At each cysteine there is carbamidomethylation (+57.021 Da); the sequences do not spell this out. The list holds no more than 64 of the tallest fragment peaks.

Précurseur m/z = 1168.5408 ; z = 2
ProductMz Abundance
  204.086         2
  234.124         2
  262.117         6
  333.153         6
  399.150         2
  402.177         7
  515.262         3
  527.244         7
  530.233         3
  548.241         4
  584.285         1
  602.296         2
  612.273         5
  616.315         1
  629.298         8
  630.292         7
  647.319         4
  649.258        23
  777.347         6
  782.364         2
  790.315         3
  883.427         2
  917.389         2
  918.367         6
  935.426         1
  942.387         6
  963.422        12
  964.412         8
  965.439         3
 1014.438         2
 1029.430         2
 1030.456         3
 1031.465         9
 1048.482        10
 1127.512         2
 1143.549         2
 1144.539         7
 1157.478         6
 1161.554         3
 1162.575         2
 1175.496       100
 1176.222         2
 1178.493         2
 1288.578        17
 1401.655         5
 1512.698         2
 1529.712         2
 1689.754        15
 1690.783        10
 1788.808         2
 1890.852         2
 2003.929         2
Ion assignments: 649.258 y6 | 777.347 y7 +K | 963.422 y9 +GE | 1175.496 y11 +PD | 1288.578 y12 +I | 1401.655 y13 +L | 1529.712 y14 +Q | 1689.754 y15 +C | 1788.808 y16 +V | 2003.929 y18 +NT | 262.117 b2 +NF | 333.153 b3 +A | 548.241 b5 +NT | 647.319 b6 +V | 1048.482 b9 +CQL | 1161.554 b10 +I | 1157.478 y11-H2O | 1512.698 y14-NH3 | 530.233 b5-H2O | 629.298 b6-H2O | 630.292 b6-NH3 | 790.315 b7-NH3 | 917.389 b8-H2O | 918.367 b8-NH3 | 1030.456 b9-H2O | 1031.465 b9-NH3 | 1143.549 b10-H2O | 1144.539 b10-NH3 | 234.124 a2 | 399.150 int PDGE | 402.177 int CQL | 515.262 int CQLI | 527.244 int PDGEK
Peptide matches:
1. NFANTVCQLIPDGEKPSACSQ | confident
Modifications: only the fixed ones | Formula: C97H154N28O35S2 | Theoretical neutral mass: 2335.0573 Da | Error: +4.2 ppm | Intensity explained: 84% | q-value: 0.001 | Protein: Gamma-interferon inducible lysosomal thiol reductase (100117923, A0A7M7LLQ4) | Cleavage: one end was not made by the enzyme

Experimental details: The specimen is from Nasonia vitripennis. Enzyme: trypsin. MS used: Q Exactive HF.